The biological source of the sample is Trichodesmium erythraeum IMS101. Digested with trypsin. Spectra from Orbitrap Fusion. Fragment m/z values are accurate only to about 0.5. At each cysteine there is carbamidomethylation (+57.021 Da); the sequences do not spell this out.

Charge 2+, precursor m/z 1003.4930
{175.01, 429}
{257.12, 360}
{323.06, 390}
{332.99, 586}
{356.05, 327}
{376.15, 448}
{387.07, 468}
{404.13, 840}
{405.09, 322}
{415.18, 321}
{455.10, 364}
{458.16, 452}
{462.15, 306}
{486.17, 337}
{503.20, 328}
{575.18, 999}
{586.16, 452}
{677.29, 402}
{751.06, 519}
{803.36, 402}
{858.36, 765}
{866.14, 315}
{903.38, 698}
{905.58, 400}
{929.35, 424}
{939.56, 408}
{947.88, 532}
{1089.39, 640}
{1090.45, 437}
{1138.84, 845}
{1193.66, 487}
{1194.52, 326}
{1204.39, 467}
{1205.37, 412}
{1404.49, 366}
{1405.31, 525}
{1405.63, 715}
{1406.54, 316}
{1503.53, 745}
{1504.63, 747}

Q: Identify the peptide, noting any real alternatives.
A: {"FANAVVSLDCAPADITWR": 0.99}

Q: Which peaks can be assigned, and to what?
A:
m/z 175.01: y1
m/z 332.99: b3
m/z 387.07: b4-NH3
m/z 404.13: b4
m/z 405.09: b4 iso1
m/z 462.15: y3
m/z 503.20: b5
m/z 575.18: y4
m/z 858.36: y7
m/z 929.35: y8
m/z 1089.39: y9
m/z 1090.45: y9 iso1
m/z 1204.39: y10
m/z 1205.37: y10 iso1
m/z 1404.49: y12
m/z 1503.53: y13
m/z 1504.63: y13 iso1

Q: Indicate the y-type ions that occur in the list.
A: y1, y3, y4, y7, y8, y9, y10, y12 and y13.

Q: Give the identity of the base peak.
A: The m/z 575.18 peak is y4, meaning the last 4 residues (ITWR), charge 1+.

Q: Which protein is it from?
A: L-threonine aldolase (Tery_1646, Q115A4), residues 175 to 192.

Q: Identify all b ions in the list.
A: b3, b4 and b5.